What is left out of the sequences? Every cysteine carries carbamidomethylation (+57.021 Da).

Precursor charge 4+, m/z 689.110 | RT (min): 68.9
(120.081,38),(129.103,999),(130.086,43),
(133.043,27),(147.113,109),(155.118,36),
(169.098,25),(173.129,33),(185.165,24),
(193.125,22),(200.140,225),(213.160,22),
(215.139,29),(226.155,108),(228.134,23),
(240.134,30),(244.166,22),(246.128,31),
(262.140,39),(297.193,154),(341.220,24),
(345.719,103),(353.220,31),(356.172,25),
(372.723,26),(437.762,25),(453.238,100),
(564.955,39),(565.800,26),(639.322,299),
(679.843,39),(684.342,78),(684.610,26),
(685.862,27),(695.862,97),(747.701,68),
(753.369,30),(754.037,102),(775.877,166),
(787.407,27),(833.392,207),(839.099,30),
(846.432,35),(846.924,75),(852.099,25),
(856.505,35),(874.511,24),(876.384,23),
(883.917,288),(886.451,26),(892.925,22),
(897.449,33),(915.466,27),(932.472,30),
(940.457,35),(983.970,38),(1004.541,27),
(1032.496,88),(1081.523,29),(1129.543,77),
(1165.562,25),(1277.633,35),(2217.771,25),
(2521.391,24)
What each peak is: y1 (147.113), y2 (262.140), y8²⁺ (453.238), y12 (1277.633), y12²⁺ (639.322), y13²⁺ (695.862), y14²⁺ (775.877), y15²⁺ (833.392), y16²⁺ (883.917), y17²⁺ (940.457), y18²⁺ (983.970), y19²⁺ (1032.496), y21²⁺ (1129.543), y21³⁺ (753.369), y24³⁺ (852.099), b2 (200.140), b3 (297.193), b7²⁺ (345.719), b9 (874.511), b9²⁺ (437.762), y1-H2O (129.103), y1-NH3 (130.086), b9-H2O (856.505), precursor-H2O⁴⁺ (684.610), internal AP (169.098), internal LT (215.139), internal KP (226.155), imm C(cam) (133.043)
Matches: {"AKPKAPPPSLTDCIGTVDSRAESIDK": "99%"}
Modified residues: only the fixed ones | Calculated monoisotopic mass: 2752.4065 Da | Protein: Charged multivesicular body protein 5 (CHMP5, Q9NZZ3) | Protein positions: 8-33 | Protein's organism: Homo sapiens | Order taken from the database: A1-K2, K4-A5, G15-D18, S19-I24

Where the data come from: Organism of origin: Homo sapiens. Proteins were subjected to digestion with trypsin. Note that fragmentation was by HCD.